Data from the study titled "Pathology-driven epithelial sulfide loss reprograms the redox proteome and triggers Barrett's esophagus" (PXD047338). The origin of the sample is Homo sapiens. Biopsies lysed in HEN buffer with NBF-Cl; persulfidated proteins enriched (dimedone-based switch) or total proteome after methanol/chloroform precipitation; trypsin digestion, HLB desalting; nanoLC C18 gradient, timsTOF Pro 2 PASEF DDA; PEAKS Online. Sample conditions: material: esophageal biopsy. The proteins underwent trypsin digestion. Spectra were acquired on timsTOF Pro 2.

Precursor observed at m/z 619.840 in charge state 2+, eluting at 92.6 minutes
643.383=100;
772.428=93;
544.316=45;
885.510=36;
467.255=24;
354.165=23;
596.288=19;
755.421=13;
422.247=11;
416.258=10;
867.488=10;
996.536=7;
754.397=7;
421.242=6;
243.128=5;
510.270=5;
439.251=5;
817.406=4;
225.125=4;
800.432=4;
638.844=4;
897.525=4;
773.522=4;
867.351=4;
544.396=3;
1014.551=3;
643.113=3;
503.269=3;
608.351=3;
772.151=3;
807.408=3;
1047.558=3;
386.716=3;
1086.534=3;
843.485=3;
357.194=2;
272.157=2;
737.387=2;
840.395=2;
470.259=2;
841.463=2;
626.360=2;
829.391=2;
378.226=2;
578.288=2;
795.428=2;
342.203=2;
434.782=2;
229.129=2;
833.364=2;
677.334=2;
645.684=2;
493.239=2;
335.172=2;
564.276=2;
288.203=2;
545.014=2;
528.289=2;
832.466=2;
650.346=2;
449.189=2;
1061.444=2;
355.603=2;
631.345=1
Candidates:
- [Gln->pyro-Glu]-QLELEVQQLR	99%
Chemical formula: C54H91N15O18 | Bonds covered: 7 of 9 | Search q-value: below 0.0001 | From protein: Envoplakin (EVPL, Q92817) | Protein's organism: Homo sapiens | Observed mass: 1237.665 Da | Residues whose order the peaks leave open: Q1-L2, L9-R10
Marked peaks: b_2 = 225.13, y_2 = 288.20, internal-LEV = 342.20, b_3 = 354.17, y_6++ = 386.72, y_3 = 416.26, internal-LEVQ = 470.26, y_4 = 544.32, b_5 = 596.29, y_5-NH3 = 626.36, y_5 = 643.38, y_6 = 772.43, y_7-H2O = 867.49, y_7 = 885.51, y_8-H2O = 996.54, y_8 = 1014.55